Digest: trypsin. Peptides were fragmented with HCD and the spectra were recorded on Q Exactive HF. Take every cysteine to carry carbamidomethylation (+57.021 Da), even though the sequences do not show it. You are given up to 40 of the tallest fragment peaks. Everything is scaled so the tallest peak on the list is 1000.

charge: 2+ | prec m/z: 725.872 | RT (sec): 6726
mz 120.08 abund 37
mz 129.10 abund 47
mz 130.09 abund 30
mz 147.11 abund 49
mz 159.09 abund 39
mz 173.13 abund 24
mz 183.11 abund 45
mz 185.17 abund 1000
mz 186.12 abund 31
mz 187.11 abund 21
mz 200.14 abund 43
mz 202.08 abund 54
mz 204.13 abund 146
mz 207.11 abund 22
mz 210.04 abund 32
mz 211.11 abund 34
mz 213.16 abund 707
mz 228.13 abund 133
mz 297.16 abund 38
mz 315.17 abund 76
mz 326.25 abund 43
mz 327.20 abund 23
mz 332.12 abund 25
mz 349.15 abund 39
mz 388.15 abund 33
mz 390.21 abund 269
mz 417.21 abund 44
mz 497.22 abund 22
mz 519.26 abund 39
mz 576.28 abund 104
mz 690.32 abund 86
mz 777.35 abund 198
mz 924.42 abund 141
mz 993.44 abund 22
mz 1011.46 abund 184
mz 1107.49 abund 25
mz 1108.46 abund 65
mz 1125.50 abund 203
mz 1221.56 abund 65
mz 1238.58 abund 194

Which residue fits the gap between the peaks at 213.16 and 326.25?
Measured gap 113.09 versus residue mass 113.08: a match to leucine or isoleucine (L/I).

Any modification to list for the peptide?
No modifications to list.

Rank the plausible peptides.
  IVLNSFSNGEWGK (confidence 0.99)

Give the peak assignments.
m/z 120.08: F immonium
m/z 129.10: y1-H2O
m/z 130.09: y1-NH3
m/z 147.11: y1
m/z 159.09: W immonium
m/z 185.17: a2
m/z 186.12: y2-H2O
m/z 187.11: y2-NH3
m/z 200.14: internal LN-CO
m/z 202.08: internal NS
m/z 204.13: y2
m/z 213.16: b2
m/z 228.13: internal LN
m/z 297.16: internal LNS-H2O
m/z 315.17: internal LNS
m/z 326.25: b3
m/z 327.20: internal VLN
m/z 349.15: internal NSF
m/z 388.15: internal SNGE
m/z 390.21: y3
m/z 497.22: y9-H2O++
m/z 519.26: y4
m/z 576.28: y5
m/z 690.32: y6
m/z 777.35: y7
m/z 924.42: y8
m/z 993.44: y9-H2O
m/z 1011.46: y9
m/z 1107.49: y10-H2O
m/z 1108.46: y10-NH3
m/z 1125.50: y10
m/z 1221.56: y11-NH3
m/z 1238.58: y11